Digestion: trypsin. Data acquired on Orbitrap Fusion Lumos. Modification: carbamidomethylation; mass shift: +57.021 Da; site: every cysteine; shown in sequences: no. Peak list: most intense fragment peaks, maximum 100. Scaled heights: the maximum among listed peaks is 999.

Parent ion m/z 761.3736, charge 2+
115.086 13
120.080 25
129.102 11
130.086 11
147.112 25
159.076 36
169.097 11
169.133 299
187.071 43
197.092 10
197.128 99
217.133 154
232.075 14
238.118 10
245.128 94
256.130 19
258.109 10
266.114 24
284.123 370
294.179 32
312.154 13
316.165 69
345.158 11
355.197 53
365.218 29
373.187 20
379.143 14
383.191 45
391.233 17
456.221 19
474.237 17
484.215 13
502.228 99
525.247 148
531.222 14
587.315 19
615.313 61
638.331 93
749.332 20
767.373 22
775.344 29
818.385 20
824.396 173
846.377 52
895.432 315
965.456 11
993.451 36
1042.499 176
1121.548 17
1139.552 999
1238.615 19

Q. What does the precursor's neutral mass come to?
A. Subtract 1.00728 from the m/z and multiply the result by 2: 1520.733 Da.

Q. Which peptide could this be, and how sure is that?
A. DAPVPFAGEICAFK
Certainty: 0.99

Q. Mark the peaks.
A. 147.112 (y1) | 294.179 (y2) | 365.218 (y3) | 525.247 (y4) | 638.331 (y5) | 767.373 (y6) | 824.396 (y7) | 895.432 (y8) | 1042.499 (y9) | 1139.552 (y10) | 1238.615 (y11) | 187.071 (b2) | 284.123 (b3) | 383.191 (b4) | 129.102 (y1-H2O) | 130.086 (y1-NH3) | 1121.548 (y10-H2O) | 266.114 (b3-H2O) | 159.076 (a2) | 256.130 (a3) | 355.197 (a4) | 169.097 (internal-AP) | 169.133 (internal-PV-CO) | 197.128 (internal-PV) | 217.133 (internal-PF-CO) | 232.075 (internal-CA) | 245.128 (internal-PF) | 258.109 (internal-AGE) | 316.165 (internal-PFA) | 345.158 (internal-ICA) | 373.187 (internal-PFAG) | 379.143 (internal-CAF) | 502.228 (internal-PFAGE) | 615.313 (internal-PFAGEI) | 120.080 (immonium F)

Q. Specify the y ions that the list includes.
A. y1, y2, y3, y4, y5, y6, y7, y8, y9, y10 and y11.